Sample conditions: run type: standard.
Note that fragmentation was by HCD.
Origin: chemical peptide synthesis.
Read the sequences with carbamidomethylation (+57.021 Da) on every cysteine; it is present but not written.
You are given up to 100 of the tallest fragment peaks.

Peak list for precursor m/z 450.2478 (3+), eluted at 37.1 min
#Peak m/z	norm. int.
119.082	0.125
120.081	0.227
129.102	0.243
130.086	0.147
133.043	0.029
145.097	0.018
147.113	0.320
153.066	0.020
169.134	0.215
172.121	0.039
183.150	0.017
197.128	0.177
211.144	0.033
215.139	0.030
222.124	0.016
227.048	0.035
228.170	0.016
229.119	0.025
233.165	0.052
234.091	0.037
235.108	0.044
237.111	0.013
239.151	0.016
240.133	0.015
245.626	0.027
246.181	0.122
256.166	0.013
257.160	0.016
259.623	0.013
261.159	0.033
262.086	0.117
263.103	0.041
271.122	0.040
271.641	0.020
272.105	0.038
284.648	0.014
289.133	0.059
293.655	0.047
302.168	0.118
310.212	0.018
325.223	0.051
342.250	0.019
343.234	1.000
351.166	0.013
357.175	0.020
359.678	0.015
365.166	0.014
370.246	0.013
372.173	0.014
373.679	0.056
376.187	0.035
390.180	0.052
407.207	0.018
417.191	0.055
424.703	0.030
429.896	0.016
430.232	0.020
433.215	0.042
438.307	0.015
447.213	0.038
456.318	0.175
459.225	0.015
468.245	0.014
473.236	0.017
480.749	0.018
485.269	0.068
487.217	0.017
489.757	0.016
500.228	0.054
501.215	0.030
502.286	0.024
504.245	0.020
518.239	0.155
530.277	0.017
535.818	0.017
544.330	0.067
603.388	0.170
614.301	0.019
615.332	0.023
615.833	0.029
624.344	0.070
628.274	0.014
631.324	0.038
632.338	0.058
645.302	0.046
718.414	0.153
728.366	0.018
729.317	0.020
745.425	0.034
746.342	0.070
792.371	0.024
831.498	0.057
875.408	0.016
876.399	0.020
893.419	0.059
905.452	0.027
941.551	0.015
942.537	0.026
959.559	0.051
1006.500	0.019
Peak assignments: y1 147.11, y2 246.18, y3 343.23, y3^2 172.12, y4 456.32, y5 603.39, y6 718.41, y7 831.50, y8 959.56, y9^2 544.33, y10^2 624.34, b2 262.09, b3 390.18, b4 518.24, b4^2 259.62, b5 631.32, b6^2 373.68, b7 893.42, b7^2 447.21, b8 1006.50, y1-18 129.10, y1-17 130.09, y2-18 228.17, y3-18 325.22, y4-18 438.31, y8-18 941.55, y8-17 942.54, y9-17^2 535.82, y10-17^2 615.83, b3-18 372.17, b4-18 500.23, b4-17 501.22, b5-17 614.30, b6-17 729.32, b6-17^2 365.17, b7-18 875.41, b7-17 876.40, a2 234.09, internal PV-28 169.13, internal LP-28 183.15, internal PV 197.13, internal LP 211.14, internal LD 229.12, internal FL-28 233.17, internal DF-28 235.11, internal KQ 257.16, internal FL 261.16, internal DF 263.10, internal CK 289.13, internal LPV 310.21, internal QLD 357.18, internal KQL 370.25, internal LDF 376.19, internal CKQ 417.19, internal KQLD 485.27, internal QLDF 504.25, internal CKQL 530.28, immonium F 120.08, immonium C(cam) 133.04
ID: TCKQLDFLPVK
How sure: near certain, 99%
PTMs: only the fixed ones
Elemental formula: C61H101N15O17S
Theoretical neutral mass: 1347.7221 Da
Precursor mass error: -0.4 ppm
Intensity explained: 80%
Cleavages seen: 10 of 10
Precursor neutral mass: 1347.722 Da
Order not shown by the fragments: none